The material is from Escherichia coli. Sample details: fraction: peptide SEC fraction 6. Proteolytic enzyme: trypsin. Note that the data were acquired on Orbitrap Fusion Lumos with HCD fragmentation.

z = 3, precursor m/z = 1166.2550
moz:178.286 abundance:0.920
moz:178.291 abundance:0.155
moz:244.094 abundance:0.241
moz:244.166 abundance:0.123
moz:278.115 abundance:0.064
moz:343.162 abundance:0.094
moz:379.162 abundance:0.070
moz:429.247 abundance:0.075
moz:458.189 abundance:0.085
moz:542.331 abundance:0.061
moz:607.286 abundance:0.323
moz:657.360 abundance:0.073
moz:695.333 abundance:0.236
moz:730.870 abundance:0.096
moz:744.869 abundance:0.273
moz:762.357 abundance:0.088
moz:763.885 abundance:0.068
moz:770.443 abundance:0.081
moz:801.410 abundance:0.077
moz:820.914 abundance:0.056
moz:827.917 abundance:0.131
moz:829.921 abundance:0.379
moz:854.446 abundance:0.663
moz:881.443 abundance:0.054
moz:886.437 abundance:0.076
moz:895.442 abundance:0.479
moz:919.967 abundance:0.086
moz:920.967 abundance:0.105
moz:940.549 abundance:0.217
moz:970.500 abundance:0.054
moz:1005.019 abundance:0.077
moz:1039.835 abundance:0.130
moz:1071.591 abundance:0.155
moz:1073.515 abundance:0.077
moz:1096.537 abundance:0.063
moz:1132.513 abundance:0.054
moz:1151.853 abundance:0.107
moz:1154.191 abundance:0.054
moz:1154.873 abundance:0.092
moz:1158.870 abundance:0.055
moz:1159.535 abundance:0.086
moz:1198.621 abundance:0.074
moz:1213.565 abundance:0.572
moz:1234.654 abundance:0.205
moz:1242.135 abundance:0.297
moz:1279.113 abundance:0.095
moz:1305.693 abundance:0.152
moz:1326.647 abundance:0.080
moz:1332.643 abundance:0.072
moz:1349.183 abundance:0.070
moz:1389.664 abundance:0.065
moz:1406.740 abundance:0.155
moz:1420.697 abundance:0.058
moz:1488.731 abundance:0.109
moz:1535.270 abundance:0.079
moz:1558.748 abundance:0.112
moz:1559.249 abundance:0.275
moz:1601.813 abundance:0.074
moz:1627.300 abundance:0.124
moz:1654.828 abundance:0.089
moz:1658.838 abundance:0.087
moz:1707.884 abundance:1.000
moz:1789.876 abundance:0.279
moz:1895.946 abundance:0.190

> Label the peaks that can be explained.
244.17 y2 +PK | 429.25 y4 +GQ | 542.33 y5 +I | 657.36 y6 +D | 770.44 y7 +L | 940.55 y9 +GL | 1071.59 y10 +M | 1234.65 y11 +Y | 1305.69 y12 +A | 1406.74 y13 +T | 1707.88 y16 +PGF | 854.45 y16++ | 919.97 y17++ +M | 1895.95 y18 +G | 1005.02 y19++ +L | 762.36 b7 | 1132.51 b10 +PSW | 1332.64 b12 +SL | 1389.66 b13 +G | 695.33 b13++ | 1488.73 b14 +V | 744.87 b14++ | 1601.81 b15 +L | 801.41 b15++ | 1658.84 b16 +G | 829.92 b16++ | 1789.88 b17 +M | 895.44 b17++ | 1096.54 b21++ | 1279.11 b24++ +AYM | 1420.70 b27++ +GLL | 1627.30 b31++ | 1654.83 y31-H2O++ | 820.91 b16-H2O++ | 886.44 b17-H2O++

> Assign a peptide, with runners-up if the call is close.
{"LGDHPQNPSWSLGVLGMPGFTAYMGLLDIGQPK": "99%"}